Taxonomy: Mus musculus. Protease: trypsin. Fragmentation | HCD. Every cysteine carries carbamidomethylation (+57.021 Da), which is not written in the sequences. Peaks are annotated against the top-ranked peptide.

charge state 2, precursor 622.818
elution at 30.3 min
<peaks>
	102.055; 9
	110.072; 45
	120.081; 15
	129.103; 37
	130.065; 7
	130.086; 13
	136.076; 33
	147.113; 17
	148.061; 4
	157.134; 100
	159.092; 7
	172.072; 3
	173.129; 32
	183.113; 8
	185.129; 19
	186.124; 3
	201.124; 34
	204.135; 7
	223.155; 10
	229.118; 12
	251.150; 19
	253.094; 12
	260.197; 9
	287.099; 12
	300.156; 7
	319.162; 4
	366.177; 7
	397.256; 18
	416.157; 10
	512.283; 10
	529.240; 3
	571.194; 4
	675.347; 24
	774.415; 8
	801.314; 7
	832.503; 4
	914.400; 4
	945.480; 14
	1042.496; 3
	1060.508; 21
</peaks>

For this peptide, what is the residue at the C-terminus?
Lysine, K.

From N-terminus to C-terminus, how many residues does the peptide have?
11 amino acid residues.

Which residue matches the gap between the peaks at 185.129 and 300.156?
A residue mass of 115.027, that of aspartate (D), matches the observed gap of 115.027.

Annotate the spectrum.
147.11 -> y1, 260.20 -> y2, 397.26 -> y3, 512.28 -> y4, 675.35 -> y5, 774.42 -> y6, 945.48 -> y8, 1060.51 -> y9, 185.13 -> b2, 300.16 -> b3, 129.10 -> y1-H2O, 130.09 -> y1-NH3, 1042.50 -> y9-H2O, 157.13 -> a2, 172.07 -> internal GN, 201.12 -> internal LD-CO, 223.16 -> internal HL-CO, 229.12 -> internal LD, 251.15 -> internal HL, 253.09 -> internal DH, 287.10 -> internal DGN, 366.18 -> internal DHL, 416.16 -> internal YDH, 529.24 -> internal YDHL, 110.07 -> immonium H, 136.08 -> immonium Y

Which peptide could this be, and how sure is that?
ALDGNVYDHLK (confidence 0.99)

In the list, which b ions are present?
b2 and b3.